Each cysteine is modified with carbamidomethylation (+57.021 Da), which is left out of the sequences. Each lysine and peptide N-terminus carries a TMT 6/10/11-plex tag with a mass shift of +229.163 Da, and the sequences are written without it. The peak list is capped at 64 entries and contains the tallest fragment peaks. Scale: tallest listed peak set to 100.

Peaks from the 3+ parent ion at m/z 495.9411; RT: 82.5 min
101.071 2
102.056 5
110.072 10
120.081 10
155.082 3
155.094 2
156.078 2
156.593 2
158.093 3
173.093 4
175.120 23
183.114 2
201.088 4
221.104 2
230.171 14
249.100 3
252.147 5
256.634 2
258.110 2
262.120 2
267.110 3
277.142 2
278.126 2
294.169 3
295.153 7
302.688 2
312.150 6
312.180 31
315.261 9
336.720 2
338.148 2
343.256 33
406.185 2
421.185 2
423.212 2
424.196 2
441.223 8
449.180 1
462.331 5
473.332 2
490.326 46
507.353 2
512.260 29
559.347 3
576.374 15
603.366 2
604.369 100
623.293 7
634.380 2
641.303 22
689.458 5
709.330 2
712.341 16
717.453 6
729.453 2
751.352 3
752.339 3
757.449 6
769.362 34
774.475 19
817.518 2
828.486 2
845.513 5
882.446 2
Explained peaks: 175.12 is y1, 312.18 is y2, 156.59 is y2 2+, 441.22 is y3, 512.26 is y4, 256.63 is y4 2+, 641.30 is y5, 712.34 is y6, 769.36 is y7, 882.45 is y8, 343.26 is b1, 490.33 is b2, 604.37 is b3, 717.45 is b4, 774.48 is b5, 845.51 is b6, 158.09 is y1-NH3, 294.17 is y2-H2O, 295.15 is y2-NH3, 423.21 is y3-H2O, 424.20 is y3-NH3, 623.29 is y5-H2O, 312.15 is y5-H2O 2+, 751.35 is y7-H2O, 752.34 is y7-NH3, 757.45 is b5-NH3, 828.49 is b6-NH3, 315.26 is a1, 462.33 is a2, 576.37 is a3, 689.46 is a4, 817.52 is a6, 173.09 is AE-CO internal, 201.09 is AE internal, 249.10 is EH-H2O internal, 258.11 is GAE internal, 262.12 is FN internal, 267.11 is EH internal, 338.15 is AEH internal, 102.06 is imm(E), 110.07 is imm(H), 120.08 is imm(F), 230.17 is intact tag
Leading candidate: LFNLGAEAEHR
Confidence in the match: 99%
Modifications: only the fixed ones
Calculated mass: 1484.7939 Da
Mass error: +5.1 ppm
Share of listed intensity explained: 92%
Bond coverage: 10 of 10
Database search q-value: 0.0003
Protein's organism: Desulfitobacterium hafniense
Observed mass: 1484.801 Da
Order not fixed by the main ion series: none

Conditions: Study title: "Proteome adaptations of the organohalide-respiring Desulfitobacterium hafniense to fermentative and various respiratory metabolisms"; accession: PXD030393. The sample was sourced from Desulfitobacterium hafniense DCB-2. The sample: strain: DCB-2; material: cells; extract: OFF-Gel peptide fraction; fraction: 05. Proteolysis: trypsin. Setup: Orbitrap Fusion Lumos, HCD.